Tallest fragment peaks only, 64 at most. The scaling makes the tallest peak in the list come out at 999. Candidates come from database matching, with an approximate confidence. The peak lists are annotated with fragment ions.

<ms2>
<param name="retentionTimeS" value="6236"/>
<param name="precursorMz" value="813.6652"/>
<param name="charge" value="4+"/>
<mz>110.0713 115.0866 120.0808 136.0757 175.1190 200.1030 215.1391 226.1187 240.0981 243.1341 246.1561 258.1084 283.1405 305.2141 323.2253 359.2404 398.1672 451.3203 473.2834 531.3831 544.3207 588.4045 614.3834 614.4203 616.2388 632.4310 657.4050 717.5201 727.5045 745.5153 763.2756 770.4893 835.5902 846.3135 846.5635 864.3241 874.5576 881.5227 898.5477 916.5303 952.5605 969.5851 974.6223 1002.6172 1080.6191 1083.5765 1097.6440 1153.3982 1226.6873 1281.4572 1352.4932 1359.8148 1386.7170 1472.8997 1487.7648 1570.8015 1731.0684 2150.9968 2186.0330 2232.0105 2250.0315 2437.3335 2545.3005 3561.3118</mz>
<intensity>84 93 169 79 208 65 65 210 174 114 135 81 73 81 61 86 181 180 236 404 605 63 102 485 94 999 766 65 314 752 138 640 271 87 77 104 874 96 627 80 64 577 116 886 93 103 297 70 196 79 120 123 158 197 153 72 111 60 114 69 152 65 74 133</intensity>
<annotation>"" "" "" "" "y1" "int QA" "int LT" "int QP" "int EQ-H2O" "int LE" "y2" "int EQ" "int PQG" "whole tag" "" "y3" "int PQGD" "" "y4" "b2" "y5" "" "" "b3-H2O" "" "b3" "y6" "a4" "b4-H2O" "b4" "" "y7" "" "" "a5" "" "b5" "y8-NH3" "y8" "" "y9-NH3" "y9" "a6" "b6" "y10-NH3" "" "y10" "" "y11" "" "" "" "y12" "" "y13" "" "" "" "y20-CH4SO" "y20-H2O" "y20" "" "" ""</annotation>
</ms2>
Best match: [+304.2071]-LLTLEQPQGDSM[+15.9949]MTC[+57.0215]EQAQLLANLAR 0.50; [+304.2071]-LLTLEQPQGDSMM[+15.9949]TC[+57.0215]EQAQLLANLAR 0.50
Too few site-determining ions to place the modification firmly.

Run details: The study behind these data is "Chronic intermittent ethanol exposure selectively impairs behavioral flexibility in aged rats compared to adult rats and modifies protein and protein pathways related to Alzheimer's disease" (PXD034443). The biological material was derived from Rattus norvegicus. Experimental condition: material: hippocampus; time: young adult (8 weeks old at start); tmt mix: ethanol gavage and water gavage rats; fraction: 5. Proteins were cut into peptides with trypsin. The mass spectrometer used for acquisition was Q Exactive HF.